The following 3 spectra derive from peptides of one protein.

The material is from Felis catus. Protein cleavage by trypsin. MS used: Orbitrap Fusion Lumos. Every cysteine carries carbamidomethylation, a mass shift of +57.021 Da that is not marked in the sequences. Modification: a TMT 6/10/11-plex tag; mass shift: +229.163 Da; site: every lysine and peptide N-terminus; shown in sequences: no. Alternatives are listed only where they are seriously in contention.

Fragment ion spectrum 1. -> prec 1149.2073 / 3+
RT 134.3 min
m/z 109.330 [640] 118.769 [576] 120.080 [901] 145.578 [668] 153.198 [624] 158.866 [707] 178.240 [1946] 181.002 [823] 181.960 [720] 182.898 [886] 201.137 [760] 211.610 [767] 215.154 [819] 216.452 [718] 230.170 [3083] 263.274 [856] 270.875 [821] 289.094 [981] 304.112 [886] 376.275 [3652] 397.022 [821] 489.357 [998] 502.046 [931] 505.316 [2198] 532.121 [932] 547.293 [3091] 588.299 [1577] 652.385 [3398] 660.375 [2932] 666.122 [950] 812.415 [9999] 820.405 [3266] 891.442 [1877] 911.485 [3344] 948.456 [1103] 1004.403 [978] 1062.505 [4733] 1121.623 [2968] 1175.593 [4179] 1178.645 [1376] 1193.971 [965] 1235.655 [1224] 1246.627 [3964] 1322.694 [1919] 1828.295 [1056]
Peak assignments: y(1) +K = 376.275; y(2) +E = 505.316; y(3) +F = 652.385; y(4) +C = 812.415; y(5) +V = 911.485; y(7) +PL = 1121.623; y(8) +G = 1178.645; y(9) +G = 1235.655; y(10) +S = 1322.694; b(3) +STE = 547.293; b(4) +L = 660.375; b(5) +C = 820.405; b(6) +A = 891.442; b(7) +G = 948.456; b(8) +N = 1062.505; b(9) +L = 1175.593; b(10) +A = 1246.627; internal CQ = 289.094; internal TDS = 304.112; imm F = 120.080; intact tag = 230.170
Hits:
1. STELCAGNLAGGTDSCQGDSGGPLVCFEK, near certain

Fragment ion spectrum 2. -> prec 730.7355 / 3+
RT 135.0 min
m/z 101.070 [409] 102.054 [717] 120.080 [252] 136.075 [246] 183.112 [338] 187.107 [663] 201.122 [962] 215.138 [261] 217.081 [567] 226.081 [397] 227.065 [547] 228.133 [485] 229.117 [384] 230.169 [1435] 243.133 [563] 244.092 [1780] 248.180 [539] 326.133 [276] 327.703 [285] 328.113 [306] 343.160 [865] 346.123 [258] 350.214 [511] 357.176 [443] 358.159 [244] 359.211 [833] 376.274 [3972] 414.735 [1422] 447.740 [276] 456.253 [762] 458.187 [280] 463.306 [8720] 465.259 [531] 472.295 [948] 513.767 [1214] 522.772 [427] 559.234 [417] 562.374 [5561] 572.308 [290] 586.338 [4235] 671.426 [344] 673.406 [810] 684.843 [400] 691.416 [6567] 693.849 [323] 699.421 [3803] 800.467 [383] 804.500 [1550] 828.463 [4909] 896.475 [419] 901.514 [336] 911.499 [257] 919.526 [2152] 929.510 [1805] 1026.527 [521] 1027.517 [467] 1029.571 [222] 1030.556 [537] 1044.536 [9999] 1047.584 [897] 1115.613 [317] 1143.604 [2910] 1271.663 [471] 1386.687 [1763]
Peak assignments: y(1) +K = 376.274; y(2) +S = 463.306; y(3) +V = 562.374; y(4) +E = 691.416; y(5) +I = 804.500; y(6) +D = 919.526; y(7) +Q = 1047.584; b(1) +E = 359.211; b(2) +L = 472.295; b(3) +N = 586.338; b(4) +L = 699.421; b(5) +E = 828.463; b(6) +T = 929.510; b(7) +D = 1044.536; b(8) +V = 1143.604; b(9) +Q = 1271.663; b(10) +D = 1386.687; y(4)-H2O = 673.406; y(6)-H2O = 901.514; y(7)-H2O = 1029.571; y(7)-NH3 = 1030.556; b(6)-H2O = 911.499; b(7)-H2O = 1026.527; b(7)-NH3 = 1027.517; a(4) = 671.426; a(5) = 800.467; a(8) = 1115.613; internal VS = 187.107; internal DI-CO = 201.122; internal LE-CO = 215.138; internal TD = 217.081; internal LN = 228.133; internal DI = 229.117; internal LE = 243.133; internal QD = 244.092; internal ETD-H2O = 328.113; internal DVQ = 343.160; internal ETD = 346.123; internal NLE = 357.176; internal DIE = 358.159; internal DVQD = 458.187; imm Q = 101.070; imm E = 102.054; intact tag = 230.169
Hits:
1. ELNLETDVQDIEVSK, near certain

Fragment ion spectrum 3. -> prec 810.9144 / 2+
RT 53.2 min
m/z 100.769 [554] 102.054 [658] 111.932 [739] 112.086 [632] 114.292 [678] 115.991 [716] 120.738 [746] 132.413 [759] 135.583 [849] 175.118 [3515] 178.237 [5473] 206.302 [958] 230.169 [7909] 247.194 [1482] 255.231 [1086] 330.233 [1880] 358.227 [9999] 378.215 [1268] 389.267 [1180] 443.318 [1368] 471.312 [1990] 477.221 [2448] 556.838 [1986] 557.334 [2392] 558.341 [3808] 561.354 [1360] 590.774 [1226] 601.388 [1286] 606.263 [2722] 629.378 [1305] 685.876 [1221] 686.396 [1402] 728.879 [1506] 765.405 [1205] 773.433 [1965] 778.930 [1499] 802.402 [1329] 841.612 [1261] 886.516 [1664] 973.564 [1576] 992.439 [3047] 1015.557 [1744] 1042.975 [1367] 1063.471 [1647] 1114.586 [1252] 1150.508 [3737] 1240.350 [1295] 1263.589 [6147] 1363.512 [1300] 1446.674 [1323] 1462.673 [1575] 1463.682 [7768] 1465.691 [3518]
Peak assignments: y(1) +R = 175.118; y(4) +CAA = 477.221; y(5) +E = 606.263; y(9) = 992.439; y(10) +A = 1063.471; y(11) +S = 1150.508; y(12) +L = 1263.589; b(1) +Q = 358.227; b(2) +L = 471.312; b(3) +S = 558.341; b(4) +A = 629.378; b(5) +G = 686.396; b(6) +S = 773.433; b(7) +I = 886.516; b(8) +E = 1015.557; a(1) = 330.233; a(2) = 443.318; a(4) = 601.388; p-NH3++ = 802.402; imm E = 102.054; imm R-NH3 = 112.086; intact tag = 230.169
Hits:
1. QLSAGSIEECAAR, near certain

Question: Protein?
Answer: Plasminogen (PLG, A0ABI7ZLQ3).

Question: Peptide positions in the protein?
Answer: QLSAGSIEECAAR (40-52), ELNLETDVQDIEVSK (644-658), STELCAGNLAGGTDSCQGDSGGPLVCFEK (743-771).

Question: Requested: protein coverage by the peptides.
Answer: Covered residues: 57/812 (7%).